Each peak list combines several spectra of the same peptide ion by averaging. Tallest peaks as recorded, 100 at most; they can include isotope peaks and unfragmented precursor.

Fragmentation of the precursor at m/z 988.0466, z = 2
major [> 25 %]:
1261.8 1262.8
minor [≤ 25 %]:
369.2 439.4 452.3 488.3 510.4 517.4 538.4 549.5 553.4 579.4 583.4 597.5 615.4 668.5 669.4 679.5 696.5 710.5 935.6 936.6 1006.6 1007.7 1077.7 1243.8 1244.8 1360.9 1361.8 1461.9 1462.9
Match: LLTGETVPSAAPQEPVPIR, probability 0.90
PTMs: none
Molecular formula: C88H147N23O28
Monoisotopic mass: 1974.0786 Da
Explained intensity: 88%
Bond coverage: 7 of 18
Fragment ions:
597.5  b6-H2O
615.4  b6
696.5  b7-H2O
710.5  y6
935.6  y8
936.6  y8 isotope
1006.6  y9
1007.7  y9 isotope
1077.7  y10
1243.8  y12-H2O
1244.8  y12-NH3
1261.8  y12
1262.8  y12 isotope
1360.9  y13
1361.8  y13 isotope
1461.9  y14
1462.9  y14 isotope

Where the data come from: The sample was sourced from Zea mays. Note that fragmentation was by HCD. MS2 resolution: low (0.5 m/z tolerance).